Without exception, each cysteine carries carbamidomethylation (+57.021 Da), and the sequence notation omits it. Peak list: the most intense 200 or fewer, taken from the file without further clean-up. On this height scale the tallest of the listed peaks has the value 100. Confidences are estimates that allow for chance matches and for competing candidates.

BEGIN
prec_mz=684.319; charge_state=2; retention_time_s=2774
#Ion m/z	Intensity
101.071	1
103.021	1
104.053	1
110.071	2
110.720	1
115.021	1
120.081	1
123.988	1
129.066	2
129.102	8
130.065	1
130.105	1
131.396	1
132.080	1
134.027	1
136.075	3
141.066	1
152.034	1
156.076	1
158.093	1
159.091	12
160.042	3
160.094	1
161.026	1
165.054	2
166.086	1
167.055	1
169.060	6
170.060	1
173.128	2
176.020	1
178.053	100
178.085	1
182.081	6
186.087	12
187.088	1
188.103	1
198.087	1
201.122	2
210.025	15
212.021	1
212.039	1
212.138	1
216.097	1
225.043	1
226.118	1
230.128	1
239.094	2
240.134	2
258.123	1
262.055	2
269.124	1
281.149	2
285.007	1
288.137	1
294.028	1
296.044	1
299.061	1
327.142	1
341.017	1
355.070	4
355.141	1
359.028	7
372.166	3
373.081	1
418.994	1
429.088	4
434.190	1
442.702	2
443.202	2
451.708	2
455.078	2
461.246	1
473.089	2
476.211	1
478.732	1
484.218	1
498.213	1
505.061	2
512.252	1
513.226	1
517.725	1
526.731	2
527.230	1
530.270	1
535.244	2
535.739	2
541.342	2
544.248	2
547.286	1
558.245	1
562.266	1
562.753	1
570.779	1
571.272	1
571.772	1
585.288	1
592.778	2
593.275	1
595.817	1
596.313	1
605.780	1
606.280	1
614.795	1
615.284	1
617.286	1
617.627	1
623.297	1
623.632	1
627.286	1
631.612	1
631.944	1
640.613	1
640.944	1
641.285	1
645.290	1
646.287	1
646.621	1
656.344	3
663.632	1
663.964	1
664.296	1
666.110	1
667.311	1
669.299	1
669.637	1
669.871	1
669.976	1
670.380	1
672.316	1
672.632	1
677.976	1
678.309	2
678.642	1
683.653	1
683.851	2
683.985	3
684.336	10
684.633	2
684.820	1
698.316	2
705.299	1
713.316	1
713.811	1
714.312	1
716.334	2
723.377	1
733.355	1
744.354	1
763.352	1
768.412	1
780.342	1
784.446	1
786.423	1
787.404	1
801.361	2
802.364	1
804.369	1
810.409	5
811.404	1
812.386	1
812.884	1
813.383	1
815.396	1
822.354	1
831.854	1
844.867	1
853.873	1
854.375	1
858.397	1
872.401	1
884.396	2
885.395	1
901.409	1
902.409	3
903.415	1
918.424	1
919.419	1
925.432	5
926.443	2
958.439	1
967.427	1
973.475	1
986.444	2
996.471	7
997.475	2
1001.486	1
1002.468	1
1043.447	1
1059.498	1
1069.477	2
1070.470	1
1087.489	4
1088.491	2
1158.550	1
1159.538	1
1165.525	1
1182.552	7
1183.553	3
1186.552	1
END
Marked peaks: 182.081 y1, 281.149 y2, 723.377 y6, 810.409 y7, 925.432 y8, 996.471 y9, 1182.552 y10, 186.087 b2, 372.166 b3, 443.202 b4, 801.361 b7, 872.401 b8, 986.444 b9, 1087.489 b10, 544.248 b10++, 1186.552 b11, 1165.525 y10-NH3, 169.060 b2-NH3, 355.141 b3-NH3, 1069.477 b10-H2O, 535.244 b10-H2O++, 535.739 b10-NH3++, 158.093 a2, 1059.498 a10, 101.071 Q immonium, 136.075 Y immonium, 159.091 W immonium, 160.094 W immonium 13C, 802.364 b7 13C, 926.443 y8 13C, 997.475 y9 13C, 1088.491 b10 13C, 1183.553 y10 13C
Possible sequences: {"GQWADSRANTVY": "99%"}
Elemental formula: C59H86N18O20; Theoretical neutral mass: 1366.6266 Da; Share of listed intensity explained: 25%; Backbone bonds with an ion: 10 of 11; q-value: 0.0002

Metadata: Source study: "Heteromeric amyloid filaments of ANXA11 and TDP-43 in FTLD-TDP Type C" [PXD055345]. The sample analysed here came from Homo sapiens. The enzyme used for digestion was chymotrypsin. For these measurements the instrument was Q Exactive Plus and fragmentation was done by HCD.